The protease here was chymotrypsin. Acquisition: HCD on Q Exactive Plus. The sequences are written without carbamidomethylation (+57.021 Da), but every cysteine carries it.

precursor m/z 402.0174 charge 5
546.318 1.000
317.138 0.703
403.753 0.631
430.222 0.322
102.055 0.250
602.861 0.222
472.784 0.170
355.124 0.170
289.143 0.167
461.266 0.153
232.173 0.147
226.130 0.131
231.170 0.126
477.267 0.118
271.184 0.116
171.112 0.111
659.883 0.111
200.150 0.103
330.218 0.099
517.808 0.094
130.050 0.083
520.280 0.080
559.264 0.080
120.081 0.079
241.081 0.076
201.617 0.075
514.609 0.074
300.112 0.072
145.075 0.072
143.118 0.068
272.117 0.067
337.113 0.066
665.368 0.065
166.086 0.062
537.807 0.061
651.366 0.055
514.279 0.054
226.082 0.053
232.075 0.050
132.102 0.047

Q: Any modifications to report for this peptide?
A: Negative.

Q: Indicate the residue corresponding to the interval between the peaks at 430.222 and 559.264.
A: The separation is 129.042, consistent with glutamate (E) at residue mass 129.043.

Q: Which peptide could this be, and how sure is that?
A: RCLEENLGIDKRVTRF [99%]

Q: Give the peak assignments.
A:
166.086  y1 +F
403.753  y6++
461.266  y7++ +D
517.808  y8++ +I
546.318  y9++ +G
602.861  y10++ +L
659.883  y11++ +N
317.138  b2 +RC
430.222  b3 +L
559.264  b4 +E
537.807  y9-NH3++
651.366  y11-NH3++
300.112  b2-NH3
289.143  a2
143.118  int LG-CO
171.112  int LG
102.055  imm E
120.081  imm F

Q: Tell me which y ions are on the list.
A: y1, y6, y7, y8, y9, y10 and y11.